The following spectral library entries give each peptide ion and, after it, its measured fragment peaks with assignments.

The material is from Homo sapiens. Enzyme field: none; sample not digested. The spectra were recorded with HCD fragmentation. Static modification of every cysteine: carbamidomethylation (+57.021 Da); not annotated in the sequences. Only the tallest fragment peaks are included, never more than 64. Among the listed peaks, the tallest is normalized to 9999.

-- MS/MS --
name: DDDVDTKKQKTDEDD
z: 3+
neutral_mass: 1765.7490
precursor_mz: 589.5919
No.          m/z          I(rel)       assignment
===================================================
1            122.081      1139
2            126.065      1006
3            127.039      1348
4            129.102      985
5            134.045      5359         y1
6            145.050      2378
7            152.057      2401
8            163.060      1324
9            185.056      2968
10           203.067      1556         a2
11           204.086      808
12           231.061      4686         b2
13           249.072      2440         y2
14           319.066      1508
15           327.047      966
16           328.077      961          b3-H2O
17           346.088      4182         b3
18           399.151      931
19           417.160      935          y7-NH3++
20           445.156      773          b4
21           468.563      938
22           478.097      1533
23           507.226      1028
24           512.905      1811         y13+++
25           525.912      1116
26           534.893      1021
27           536.249      772
28           539.239      1003
29           545.243      3155
30           546.226      977
31           551.248      5031         y14+++
32           554.269      919
33           560.183      884          b5
34           562.939      824
35           563.259      1244
36           565.257      872
37           571.210      2165
38           572.230      2397
39           574.922      1072
40           575.270      785
41           577.590      1888
42           577.911      2343
43           580.270      1335
44           580.716      2511
45           581.282      1001
46           583.214      794
47           583.283      1554
48           583.585      6913         p-H2O+++
49           604.292      3799         y10++
50           644.824      1198
51           652.802      834          y11-H2O++
52           661.805      7192         y11++
53           702.333      1856         y12-H2O++
54           711.340      9999         y12++
55           722.289      933          y6
56           750.814      1140
57           751.346      858
58           759.848      4892         b13++
59           768.855      7870         y13++
60           808.855      871          b14-NH3++
61           817.360      4570         b14++
62           822.352      858
63           826.367      5420         y14++
64           859.886      803
Confidence: 99%

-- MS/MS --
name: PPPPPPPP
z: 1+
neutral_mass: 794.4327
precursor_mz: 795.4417
No.          m/z          I(rel)       assignment
===================================================
1            127.039      373
2            129.019      234
3            129.102      205
4            136.065      260
5            145.049      177
6            165.102      207
7            175.024      165
8            195.113      537          b2
9            213.123      1489         y2
10           245.113      247
11           247.081      637
12           274.095      183
13           291.098      170
14           292.165      197          b3
15           301.057      244
16           310.176      1419         y3
17           313.103      431
18           319.012      174
19           319.066      264
20           321.011      1055
21           322.009      583
22           339.022      888
23           339.119      329
24           340.021      251
25           357.129      671
26           363.022      627
27           364.020      319
28           371.029      209
29           378.991      202
30           391.108      172
31           393.117      226
32           407.087      186
33           407.229      9762         y4
34           409.125      633
35           411.130      1133
36           415.019      167
37           427.134      341
38           428.138      359
39           429.139      366
40           433.028      1436
41           447.117      224
42           459.160      298
43           463.068      187
44           477.018      385
45           477.055      320
46           495.028      2633
47           504.282      2084         y5
48           521.121      182
49           567.134      375
50           583.139      237
51           585.146      1028
52           593.207      240
53           601.149      322
54           601.334      9999         y6
55           603.161      2596
56           621.177      876
57           680.247      224
58           698.386      788          y7
59           713.197      210
60           723.155      193
61           731.181      174
62           749.246      178
63           759.220      781
64           777.184      3567
Confidence: 85%
Lower-ranked matches: PPPPYPK 10%

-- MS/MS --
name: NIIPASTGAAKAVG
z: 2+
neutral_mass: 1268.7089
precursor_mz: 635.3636
No.          m/z          I(rel)       assignment
===================================================
1            129.102      130
2            136.062      200
3            169.097      186          int. PA
4            171.112      155          int. AV
5            175.108      195          y2
6            183.112      198
7            200.139      4072         a2
8            228.135      9093         b2
9            296.198      201
10           313.223      341          a3
11           323.207      117          b3-H2O
12           324.193      114          b3-NH3
13           341.219      4895         b3
14           374.240      154          y4
15           375.139      414
16           393.151      314
17           421.079      142
18           425.137      143
19           427.740      260
20           434.748      129
21           438.271      128          b4
22           441.788      315
23           443.146      289
24           445.276      171          y5
25           447.248      132
26           456.251      214          y11-H2O++
27           461.109      181
28           465.256      2899         y11++
29           484.283      130
30           484.780      134
31           486.171      116
32           489.168      114
33           512.793      116          b11++
34           521.798      1686         y12++
35           535.804      422
36           540.029      202
37           543.226      187
38           548.312      192          b12++
39           556.272      363
40           571.157      233
41           573.336      238          y7
42           575.192      147
43           581.187      120
44           589.184      143
45           598.344      172
46           599.177      308
47           617.214      1763
48           618.243      333
49           626.166      179
50           626.715      154
51           674.383      319          y8
52           684.368      686
53           737.399      158
54           755.406      703
55           761.416      453          y9
56           832.452      239          y10
57           854.473      1307
58           868.488      244
59           911.499      164          y11-H2O
60           929.506      9999         y11
61           967.557      152
62           1005.507     118
63           1042.591     1021         y12
64           1095.614     152          b12
Confidence: 99%